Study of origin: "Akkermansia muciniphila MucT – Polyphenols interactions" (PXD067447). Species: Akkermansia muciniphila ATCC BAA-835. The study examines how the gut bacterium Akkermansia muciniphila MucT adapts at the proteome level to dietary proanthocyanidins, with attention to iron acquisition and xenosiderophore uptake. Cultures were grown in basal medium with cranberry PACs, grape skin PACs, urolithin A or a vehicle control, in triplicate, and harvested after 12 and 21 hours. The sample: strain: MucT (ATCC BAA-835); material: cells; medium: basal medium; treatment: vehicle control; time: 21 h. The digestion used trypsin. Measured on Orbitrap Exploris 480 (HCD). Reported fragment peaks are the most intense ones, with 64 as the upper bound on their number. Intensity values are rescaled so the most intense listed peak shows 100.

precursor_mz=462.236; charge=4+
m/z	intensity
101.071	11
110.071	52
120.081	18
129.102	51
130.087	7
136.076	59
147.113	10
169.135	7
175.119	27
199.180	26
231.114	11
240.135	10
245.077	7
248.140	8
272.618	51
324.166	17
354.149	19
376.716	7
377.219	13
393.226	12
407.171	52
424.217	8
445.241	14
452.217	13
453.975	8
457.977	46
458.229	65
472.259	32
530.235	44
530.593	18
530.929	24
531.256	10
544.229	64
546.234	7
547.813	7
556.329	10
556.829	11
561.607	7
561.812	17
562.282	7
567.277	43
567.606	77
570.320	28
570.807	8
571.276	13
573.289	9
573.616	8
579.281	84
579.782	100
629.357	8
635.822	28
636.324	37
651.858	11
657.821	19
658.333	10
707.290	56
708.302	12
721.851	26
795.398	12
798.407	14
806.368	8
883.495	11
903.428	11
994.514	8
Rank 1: KQFQGRPTPVYHCER (firm)
Molecular formula: C81H124N26O22S
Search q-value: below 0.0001
Protein: Tryptophan synthase beta chain (trpB, B2UM74)
Position in protein: 58-72
Neutral mass: 1844.915 Da
Marked peaks: imm(Q) 101.071 | imm(H) 110.071 | b2-H2O(2+) 120.081 | imm(Y) 136.076 | y1 175.119 | b2-NH3 240.135 | y4(2+) 272.618 | y5(2+) 354.149 | y3 407.171 | y7(2+) 452.217 | precursor-NH3(4+) 457.977 | precursor-NH3(4+)+i 458.229 | b8(2+) 472.259 | y13(3+) 530.593 | y13(3+)+i 530.929 | y4 544.229 | b10-NH3(2+) 561.812 | b10(2+) 570.320 | b11(2+) 651.858 | y11(2+) 657.821 | y5 707.290 | y12(2+) 721.851 | y6 806.368